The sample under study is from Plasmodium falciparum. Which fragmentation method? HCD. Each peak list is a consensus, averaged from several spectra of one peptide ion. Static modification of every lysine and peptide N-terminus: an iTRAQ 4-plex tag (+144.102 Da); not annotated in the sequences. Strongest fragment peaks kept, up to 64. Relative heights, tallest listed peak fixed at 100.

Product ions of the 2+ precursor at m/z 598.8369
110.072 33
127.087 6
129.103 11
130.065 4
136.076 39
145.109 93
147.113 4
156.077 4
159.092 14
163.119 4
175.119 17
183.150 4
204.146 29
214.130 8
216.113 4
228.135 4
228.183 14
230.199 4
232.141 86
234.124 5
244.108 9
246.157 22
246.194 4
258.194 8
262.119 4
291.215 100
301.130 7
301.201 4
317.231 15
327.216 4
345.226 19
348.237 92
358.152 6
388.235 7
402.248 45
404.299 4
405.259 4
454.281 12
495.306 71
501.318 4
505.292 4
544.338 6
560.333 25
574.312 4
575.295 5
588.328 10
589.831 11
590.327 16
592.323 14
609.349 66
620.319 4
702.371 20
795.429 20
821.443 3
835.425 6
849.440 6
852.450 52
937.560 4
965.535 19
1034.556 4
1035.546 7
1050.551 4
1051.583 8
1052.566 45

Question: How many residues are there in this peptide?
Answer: Length: 8 residues.

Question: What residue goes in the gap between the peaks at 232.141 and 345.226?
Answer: The gap equals 113.085 and corresponds to leucine or isoleucine (L/I), which has a residue mass of 113.084.

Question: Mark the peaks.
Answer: 145.109 whole tag, 159.092 imm(W), 204.146 a1, 216.113 int GW-CO, 232.141 b1, 234.124 int NF-CO, 244.108 int GW, 262.119 int NF, 291.215 y1, 301.130 int WN, 317.231 a2, 327.216 b2-H2O, 345.226 b2, 348.237 y2, 358.152 int GWN, 402.248 b3, 495.306 y3, 560.333 a4, 588.328 b4, 589.831 prec-H2O 2+, 590.327 prec-NH3 2+, 592.323 y4-NH3, 609.349 y4, 702.371 b5, 795.429 y5, 821.443 a6, 835.425 y6-NH3, 849.440 b6, 852.450 y6, 965.535 y7

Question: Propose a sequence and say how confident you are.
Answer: SIGWNFGK, probability 99%

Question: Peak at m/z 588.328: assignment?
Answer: The m/z 588.328 peak is b4, meaning the first 4 residues (SIGW), charge 1+.

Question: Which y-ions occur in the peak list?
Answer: y1, y2, y3, y4, y5, y6 and y7.